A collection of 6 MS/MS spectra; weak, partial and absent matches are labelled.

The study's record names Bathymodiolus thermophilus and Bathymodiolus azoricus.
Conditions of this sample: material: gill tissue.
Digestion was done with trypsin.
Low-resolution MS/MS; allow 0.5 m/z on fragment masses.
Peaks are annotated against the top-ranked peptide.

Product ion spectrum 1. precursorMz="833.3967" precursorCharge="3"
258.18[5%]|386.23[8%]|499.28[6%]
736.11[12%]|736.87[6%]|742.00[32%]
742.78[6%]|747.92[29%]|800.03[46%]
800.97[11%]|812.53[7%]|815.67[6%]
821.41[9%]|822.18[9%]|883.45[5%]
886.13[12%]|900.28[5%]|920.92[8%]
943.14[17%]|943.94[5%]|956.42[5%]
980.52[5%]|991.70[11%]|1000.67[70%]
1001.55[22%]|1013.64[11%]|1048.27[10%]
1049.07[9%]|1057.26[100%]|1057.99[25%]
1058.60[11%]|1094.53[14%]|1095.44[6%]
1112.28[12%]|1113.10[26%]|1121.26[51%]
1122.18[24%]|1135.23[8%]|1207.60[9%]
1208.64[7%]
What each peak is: 258.18 is b2, 386.23 is b3, 499.28 is b4, 747.92 is y19+++, 800.03 is y13++, 812.53 is b7-NH3, 883.45 is b8-NH3, 886.13 is y15++, 900.28 is b8, 943.14 is y16++, 991.70 is y17-H2O++, 1000.67 is y17++, 1048.27 is y18-H2O++, 1057.26 is y18++, 1113.10 is b19++, 1121.26 is y19++
ID: AWQIDNTAPTYEKDDTLDFVR (strong)
Elemental formula: C111H164N28O38 | Mass error: -3.1 ppm | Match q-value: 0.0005

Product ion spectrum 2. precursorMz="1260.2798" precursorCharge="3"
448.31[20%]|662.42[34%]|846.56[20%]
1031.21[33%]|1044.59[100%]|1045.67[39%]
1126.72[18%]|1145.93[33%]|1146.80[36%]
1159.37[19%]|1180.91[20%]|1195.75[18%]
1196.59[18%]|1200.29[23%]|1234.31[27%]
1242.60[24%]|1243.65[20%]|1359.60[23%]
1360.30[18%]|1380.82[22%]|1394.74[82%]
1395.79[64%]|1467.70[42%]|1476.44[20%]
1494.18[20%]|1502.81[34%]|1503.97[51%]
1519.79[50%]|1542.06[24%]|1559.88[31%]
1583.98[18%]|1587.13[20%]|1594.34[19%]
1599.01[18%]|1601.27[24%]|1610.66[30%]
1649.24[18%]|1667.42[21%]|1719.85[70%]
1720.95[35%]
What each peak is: 448.31 is y4, 662.42 is y6, 846.56 is y8, 1044.59 is y10, 1045.67 is y10 13C, 1195.75 is b23++, 1359.60 is b26-H2O++ or b26-NH3++, 1494.18 is b29-H2O++ or b29-NH3++, 1502.81 is b29++, 1503.97 is y14, 1519.79 is b15, 1667.42 is y31++, 1719.85 is b17, 1720.95 is b17 13C
ID: ATTGDGDDKNTTQTITVTLNDLNDETPTAITLTGDR (strong)
Elemental formula: C154H256N44O66 | Mass error: +3.9 ppm | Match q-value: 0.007

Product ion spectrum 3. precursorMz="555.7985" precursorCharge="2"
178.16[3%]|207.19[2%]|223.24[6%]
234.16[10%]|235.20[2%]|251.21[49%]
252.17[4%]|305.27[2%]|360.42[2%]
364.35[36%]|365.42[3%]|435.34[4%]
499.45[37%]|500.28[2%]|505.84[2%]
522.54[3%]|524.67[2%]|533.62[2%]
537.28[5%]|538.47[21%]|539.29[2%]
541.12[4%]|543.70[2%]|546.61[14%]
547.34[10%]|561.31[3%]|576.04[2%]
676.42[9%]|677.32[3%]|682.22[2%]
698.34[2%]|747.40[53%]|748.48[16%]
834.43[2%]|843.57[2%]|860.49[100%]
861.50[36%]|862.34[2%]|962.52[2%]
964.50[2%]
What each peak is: 223.24 is a2, 234.16 is b2-NH3, 251.21 is b2, 364.35 is b3, 365.42 is b3 13C, 435.34 is b4, 499.45 is y10++, 546.61 is p-H2O++, 561.31 is y6, 676.42 is y7, 677.32 is y7 13C, 747.40 is y8, 748.48 is y8 13C, 860.49 is y9, 861.50 is y9 13C, 964.50 is b10
ID: LHIADNSGGVK (very strong)
Elemental formula: C47H79N15O16 | Mass error: -0.4 ppm | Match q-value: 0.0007

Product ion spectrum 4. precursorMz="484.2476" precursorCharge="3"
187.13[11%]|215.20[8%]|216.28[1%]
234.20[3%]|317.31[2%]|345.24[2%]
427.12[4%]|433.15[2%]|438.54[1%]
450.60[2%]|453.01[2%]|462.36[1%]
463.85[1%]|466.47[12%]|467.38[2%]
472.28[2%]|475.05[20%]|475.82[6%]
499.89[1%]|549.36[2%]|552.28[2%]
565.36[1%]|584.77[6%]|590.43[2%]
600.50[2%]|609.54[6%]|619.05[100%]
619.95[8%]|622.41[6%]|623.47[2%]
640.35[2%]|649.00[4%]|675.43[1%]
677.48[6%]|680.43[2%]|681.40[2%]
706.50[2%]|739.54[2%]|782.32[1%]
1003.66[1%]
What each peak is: 187.13 is a2, 215.20 is b2, 234.20 is y2, 453.01 is y8-H2O++, 609.54 is b11++, 619.05 is y11++
ID: TISKVEIDDTDSK (very strong)
Elemental formula: C60H103N15O26 | Mass error: +0.8 ppm | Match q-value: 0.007

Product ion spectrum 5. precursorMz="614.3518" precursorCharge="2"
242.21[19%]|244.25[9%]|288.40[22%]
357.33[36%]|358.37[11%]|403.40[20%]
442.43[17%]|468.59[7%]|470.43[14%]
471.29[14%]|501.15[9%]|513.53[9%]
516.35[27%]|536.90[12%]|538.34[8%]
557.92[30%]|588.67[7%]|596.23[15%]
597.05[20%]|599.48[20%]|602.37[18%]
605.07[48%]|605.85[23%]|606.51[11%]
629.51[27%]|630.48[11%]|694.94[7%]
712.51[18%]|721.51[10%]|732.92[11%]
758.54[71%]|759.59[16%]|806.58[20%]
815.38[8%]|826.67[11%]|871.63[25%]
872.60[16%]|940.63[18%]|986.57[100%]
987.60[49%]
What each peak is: 242.21 is b2, 288.40 is y2, 357.33 is b3, 358.37 is b3 13C, 403.40 is y3, 442.43 is a4, 470.43 is b4, 516.35 is y4, 557.92 is y9++, 599.48 is b5, 605.07 is p-H2O++, 629.51 is y5, 630.48 is y5 13C, 712.51 is b6, 758.54 is y6, 759.59 is y6 13C, 871.63 is y7, 872.60 is y7 13C, 940.63 is b8, 986.57 is y8, 987.60 is y8 13C
ID: IQDIEIIDLR (moderate); alternatively IQDIEIIDIR (very weak)
These differ only by I and L, which have the same mass.

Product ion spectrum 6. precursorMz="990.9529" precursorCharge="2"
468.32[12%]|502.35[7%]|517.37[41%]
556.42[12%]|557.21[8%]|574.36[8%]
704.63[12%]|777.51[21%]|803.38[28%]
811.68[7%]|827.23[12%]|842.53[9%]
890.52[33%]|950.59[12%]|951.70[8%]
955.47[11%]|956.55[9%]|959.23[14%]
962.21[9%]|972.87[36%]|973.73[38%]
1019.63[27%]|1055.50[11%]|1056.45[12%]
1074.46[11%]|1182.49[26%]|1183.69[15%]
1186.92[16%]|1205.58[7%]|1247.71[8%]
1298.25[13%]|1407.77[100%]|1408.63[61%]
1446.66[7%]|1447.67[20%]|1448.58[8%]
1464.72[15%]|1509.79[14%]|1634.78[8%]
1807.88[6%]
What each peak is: 517.37 is y5, 556.42 is b6-H2O, 574.36 is b6, 704.63 is y12++, 777.51 is y7, 890.52 is y8, 1019.63 is y9, 1074.46 is b10-NH3, 1182.49 is y10, 1183.69 is y10 13C, 1407.77 is y12, 1408.63 is y12 13C, 1446.66 is b13-H2O, 1447.67 is b13-NH3, 1448.58 is b13-NH3 13C, 1464.72 is b13
ID: GDDANTPQYEIM[+15.9949]IGDVAR (strong)
Elemental formula: C82H129N23O32S | Mass error: +0.9 ppm | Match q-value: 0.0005